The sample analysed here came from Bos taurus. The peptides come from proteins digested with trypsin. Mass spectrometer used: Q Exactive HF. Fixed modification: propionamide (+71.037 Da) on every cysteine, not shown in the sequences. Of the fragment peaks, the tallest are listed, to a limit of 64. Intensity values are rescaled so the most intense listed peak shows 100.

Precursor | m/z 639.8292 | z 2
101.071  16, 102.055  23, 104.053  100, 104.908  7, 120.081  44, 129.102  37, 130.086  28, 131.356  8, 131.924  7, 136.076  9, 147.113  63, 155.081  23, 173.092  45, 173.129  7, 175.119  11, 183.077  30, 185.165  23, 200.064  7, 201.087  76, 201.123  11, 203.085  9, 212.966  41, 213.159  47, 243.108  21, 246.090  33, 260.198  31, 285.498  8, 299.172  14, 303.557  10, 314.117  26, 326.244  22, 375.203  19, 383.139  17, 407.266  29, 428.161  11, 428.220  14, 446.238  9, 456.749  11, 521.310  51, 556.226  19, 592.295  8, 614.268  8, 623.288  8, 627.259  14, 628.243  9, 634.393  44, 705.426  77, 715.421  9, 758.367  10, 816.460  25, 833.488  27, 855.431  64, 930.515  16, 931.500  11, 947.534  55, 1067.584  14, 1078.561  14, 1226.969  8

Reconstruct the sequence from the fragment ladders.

At charge 2+, a precursor m/z of 639.8292 gives a neutral mass of 1277.644 Da.

Reading the y ions from the C-terminus, with water plus a proton (19.018) as the start:
y1 147.113: +128.095 = K
y2 260.198: +113.085 = L/I
y3 407.266: +147.068 = F
y4 521.310: +114.044 = N
y5 634.393: +113.083 = L/I
y6 705.426: +71.033 = A
y7 833.488: +128.062 = Q
y8 947.534: +114.046 = N
y9 1078.561: +131.027 = M
Last y ion to whole peptide (MH+): 200.09 = possibly A + E

Together the steps give (200.09 Da)MNQALNFLK, with each open stretch written as its mass. Any L could be I.

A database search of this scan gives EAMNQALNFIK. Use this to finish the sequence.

- EA: calculated 200.080, observed 200.09
Its calculated mass is 1277.644 Da, and the precursor gives 1277.644.

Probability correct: 99%
Peak assignments: 147.113: y1+, 260.198: y2+, 407.266: y3+, 521.310: y4+, 634.393: y5+, 705.426: y6+, 833.488: y7+, 947.534: y8+, 1078.561: y9+, 201.087: b2+, 129.102: y1-H2O+, 130.086: y1-NH3+, 816.460: y7-NH3+, 930.515: y8-NH3+, 183.077: b2-H2O+, 314.117: b3-H2O+, 428.161: b4-H2O+, 556.226: b5-H2O+, 627.259: b6-H2O+, 628.243: b6-NH3+, 102.055: a1+, 173.092: a2+, 203.085: int AM, 243.108: int NQ, 246.090: int MN, 299.172: int ALN, 375.203: int LNF, 446.238: int ALNF, 101.071: imm. Q, 104.053: imm. M, 120.081: imm. F